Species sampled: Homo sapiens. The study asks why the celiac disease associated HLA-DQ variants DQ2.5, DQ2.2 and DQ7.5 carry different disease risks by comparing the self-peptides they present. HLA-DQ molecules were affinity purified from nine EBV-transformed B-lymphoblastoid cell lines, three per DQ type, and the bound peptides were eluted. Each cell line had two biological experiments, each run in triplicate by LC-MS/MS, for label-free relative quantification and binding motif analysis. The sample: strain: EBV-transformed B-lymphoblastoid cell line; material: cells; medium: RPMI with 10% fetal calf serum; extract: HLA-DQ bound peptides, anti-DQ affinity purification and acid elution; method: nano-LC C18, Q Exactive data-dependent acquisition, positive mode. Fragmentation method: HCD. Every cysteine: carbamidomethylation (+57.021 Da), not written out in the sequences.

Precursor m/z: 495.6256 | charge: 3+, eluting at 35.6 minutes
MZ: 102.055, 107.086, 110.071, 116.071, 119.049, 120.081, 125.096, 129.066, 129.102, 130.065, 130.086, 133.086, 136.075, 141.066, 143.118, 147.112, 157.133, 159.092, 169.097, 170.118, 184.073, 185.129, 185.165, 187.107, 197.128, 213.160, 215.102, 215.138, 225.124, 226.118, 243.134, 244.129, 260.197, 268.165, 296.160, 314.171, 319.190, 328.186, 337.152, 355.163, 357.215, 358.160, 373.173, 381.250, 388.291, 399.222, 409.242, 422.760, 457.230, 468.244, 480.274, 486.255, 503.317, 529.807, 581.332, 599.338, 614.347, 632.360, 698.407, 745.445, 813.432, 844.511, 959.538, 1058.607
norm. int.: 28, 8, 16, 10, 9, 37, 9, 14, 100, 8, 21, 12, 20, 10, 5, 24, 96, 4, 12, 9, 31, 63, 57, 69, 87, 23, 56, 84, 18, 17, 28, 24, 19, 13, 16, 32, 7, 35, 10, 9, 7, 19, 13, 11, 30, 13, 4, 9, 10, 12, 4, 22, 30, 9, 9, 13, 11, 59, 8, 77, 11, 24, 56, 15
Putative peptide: ELALVDVLEDKLK [low]; ELALVDVIEDKLK [low]
Mass alone cannot separate the I and L versions.
Neutral mass: 1483.855 Da
Labelled peaks for the leading candidate:
* 102.055 = a1
* 129.102 = y1-H2O
* 130.086 = y1-NH3
* 147.112 = y1
* 215.138 = a2
* 225.124 = b2-H2O
* 243.134 = b2
* 260.197 = y2
* 296.160 = b3-H2O
* 314.171 = b3
* 328.186 = int(LVD)
* 355.163 = int(EDK-H2O)
* 357.215 = int(DKL)
* 358.160 = int(LED)
* 373.173 = int(EDK)
* 388.291 = y3
* 399.222 = int(ALVD)
* 409.242 = b4-H2O
* 422.760 = y7++
* 457.230 = int(DVLE)
* 480.274 = y8++
* 486.255 = int(LEDK)
* 503.317 = y4
* 529.807 = y9++
* 614.347 = y5-H2O
* 632.360 = y5
* 745.445 = y6
* 844.511 = y7
* 959.538 = y8
* 1058.607 = y9